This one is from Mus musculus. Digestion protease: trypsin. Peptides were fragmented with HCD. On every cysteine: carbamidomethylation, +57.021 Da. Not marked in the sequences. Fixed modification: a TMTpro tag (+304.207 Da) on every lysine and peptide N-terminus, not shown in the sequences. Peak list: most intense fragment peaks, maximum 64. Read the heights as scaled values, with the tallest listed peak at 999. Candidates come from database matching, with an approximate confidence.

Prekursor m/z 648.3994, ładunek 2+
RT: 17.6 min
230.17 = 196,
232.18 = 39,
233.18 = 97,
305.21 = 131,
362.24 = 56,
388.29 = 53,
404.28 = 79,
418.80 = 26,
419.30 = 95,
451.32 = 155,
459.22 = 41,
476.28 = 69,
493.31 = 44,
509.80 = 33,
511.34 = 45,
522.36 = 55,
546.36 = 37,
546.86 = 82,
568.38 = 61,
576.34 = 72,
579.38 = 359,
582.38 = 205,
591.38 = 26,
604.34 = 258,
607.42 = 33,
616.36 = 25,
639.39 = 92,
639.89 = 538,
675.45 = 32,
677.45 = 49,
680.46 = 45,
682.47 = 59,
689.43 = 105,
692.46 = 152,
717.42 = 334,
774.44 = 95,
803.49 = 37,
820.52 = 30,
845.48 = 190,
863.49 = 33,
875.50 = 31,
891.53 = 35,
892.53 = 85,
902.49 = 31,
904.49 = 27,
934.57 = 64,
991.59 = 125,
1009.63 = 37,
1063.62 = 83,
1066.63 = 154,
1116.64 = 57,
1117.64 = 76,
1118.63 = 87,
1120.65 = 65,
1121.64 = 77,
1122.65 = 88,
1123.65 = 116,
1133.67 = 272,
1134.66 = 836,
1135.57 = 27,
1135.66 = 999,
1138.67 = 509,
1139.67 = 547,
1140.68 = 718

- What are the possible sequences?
  GNQIGAK
Reliability: 99%

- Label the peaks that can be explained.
  305.21: tag ion
362.24: b1
451.32: y1
476.28: b2
522.36: y2
576.34: a3
579.38: y3
604.34: b3
639.39: parent-18^2
639.89: parent-17^2
689.43: a4
692.46: y4
717.42: b4
774.44: b5
803.49: y5-17
820.52: y5
845.48: b6
934.57: y6

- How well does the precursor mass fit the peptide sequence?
  The calculated m/z equals 648.4000; accordingly, the error equals -0.9 ppm.